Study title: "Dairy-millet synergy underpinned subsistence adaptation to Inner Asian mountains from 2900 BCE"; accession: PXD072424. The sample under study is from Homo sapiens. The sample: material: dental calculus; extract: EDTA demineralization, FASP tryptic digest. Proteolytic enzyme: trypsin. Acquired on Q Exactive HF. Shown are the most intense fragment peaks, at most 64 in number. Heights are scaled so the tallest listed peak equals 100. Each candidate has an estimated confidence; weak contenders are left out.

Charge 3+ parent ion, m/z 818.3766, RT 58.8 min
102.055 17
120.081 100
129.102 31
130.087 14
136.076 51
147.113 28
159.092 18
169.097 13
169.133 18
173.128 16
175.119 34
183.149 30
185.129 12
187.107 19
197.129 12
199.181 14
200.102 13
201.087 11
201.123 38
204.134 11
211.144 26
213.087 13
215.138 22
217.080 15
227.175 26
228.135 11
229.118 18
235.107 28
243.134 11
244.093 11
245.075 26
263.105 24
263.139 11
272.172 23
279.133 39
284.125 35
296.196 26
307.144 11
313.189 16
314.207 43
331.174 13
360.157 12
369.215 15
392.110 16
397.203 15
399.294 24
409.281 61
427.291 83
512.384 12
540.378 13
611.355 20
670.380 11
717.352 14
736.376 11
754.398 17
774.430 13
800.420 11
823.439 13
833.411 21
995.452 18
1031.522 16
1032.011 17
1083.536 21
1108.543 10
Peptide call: DEM[+15.9949]PADLPSLAADFVESKDVC[+57.0215]K
Reliability: 0.60
Other possibilities: other - 0.40
Precursor neutral mass: 2452.108 Da
Marked peaks: y1 = 147.113 | y2 = 307.144 | y6 = 736.376 | y15++ = 833.411 | y19++ = 1031.522 | b2 = 245.075 | b3 = 392.110 | y1-H2O = 129.102 | y1-NH3 = 130.087 | a2 = 217.080 | imm. E = 102.055 | imm. F = 120.081